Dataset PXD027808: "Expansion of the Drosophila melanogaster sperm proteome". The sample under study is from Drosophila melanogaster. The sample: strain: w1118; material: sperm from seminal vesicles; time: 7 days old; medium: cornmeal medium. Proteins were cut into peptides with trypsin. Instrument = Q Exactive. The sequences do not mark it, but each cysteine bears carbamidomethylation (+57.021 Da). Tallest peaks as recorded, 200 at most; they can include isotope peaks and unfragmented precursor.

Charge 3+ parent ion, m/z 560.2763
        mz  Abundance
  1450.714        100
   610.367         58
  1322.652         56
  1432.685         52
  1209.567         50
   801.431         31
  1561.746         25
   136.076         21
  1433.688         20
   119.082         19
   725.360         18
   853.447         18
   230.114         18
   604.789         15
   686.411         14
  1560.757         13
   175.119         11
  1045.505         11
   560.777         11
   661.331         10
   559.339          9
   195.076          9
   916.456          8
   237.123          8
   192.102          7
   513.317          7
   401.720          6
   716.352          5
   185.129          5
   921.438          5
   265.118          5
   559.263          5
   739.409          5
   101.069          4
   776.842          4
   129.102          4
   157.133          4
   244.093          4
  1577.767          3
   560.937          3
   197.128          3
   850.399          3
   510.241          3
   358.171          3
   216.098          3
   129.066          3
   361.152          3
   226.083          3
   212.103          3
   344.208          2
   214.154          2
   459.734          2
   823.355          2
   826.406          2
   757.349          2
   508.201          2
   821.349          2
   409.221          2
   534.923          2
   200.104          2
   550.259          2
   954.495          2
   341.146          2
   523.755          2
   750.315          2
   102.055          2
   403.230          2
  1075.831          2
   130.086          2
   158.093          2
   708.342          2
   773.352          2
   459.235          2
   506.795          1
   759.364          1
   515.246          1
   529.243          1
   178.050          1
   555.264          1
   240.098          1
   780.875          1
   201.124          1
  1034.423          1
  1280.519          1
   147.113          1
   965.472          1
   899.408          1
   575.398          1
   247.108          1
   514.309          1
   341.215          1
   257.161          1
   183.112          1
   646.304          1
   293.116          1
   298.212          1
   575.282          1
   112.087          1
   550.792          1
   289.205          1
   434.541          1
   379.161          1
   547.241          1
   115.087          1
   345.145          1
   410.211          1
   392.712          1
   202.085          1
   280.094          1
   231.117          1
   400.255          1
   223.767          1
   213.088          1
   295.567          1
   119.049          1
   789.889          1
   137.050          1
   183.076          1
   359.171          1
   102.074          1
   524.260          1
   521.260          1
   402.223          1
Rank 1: TQQIYEDDRQNLR
ID confidence: 99%
Mods: none
Calculated monoisotopic mass: 1677.8071 Da
Bond coverage: 9 of 12
Source protein: RING-type E3 ubiquitin transferase (Kpc1, Q9VFC4)
Organism: Drosophila melanogaster
Precursor neutral mass: 1677.807 Da
Peak identities: 102.06 imm E, 112.09 imm R-NH3, 136.08 imm Y, 158.09 y1-NH3, 175.12 y1, 212.10 b2-H2O, 213.09 b2-NH3, 230.11 b2, 231.12 b2 isotope, 341.15 b3-NH3, 358.17 b3, 359.17 b3 isotope, 392.71 y6-NH3 2+, 604.79 y9 2+, 661.33 y10 2+, 686.41 y5, 716.35 y11-H2O 2+, 725.36 y11 2+, 780.88 y12-NH3 2+, 801.43 y6, 916.46 y7, 1045.51 y8, 1432.69 y11-NH3, 1433.69 y11-NH3 isotope, 1560.76 y12-NH3, 1577.77 y12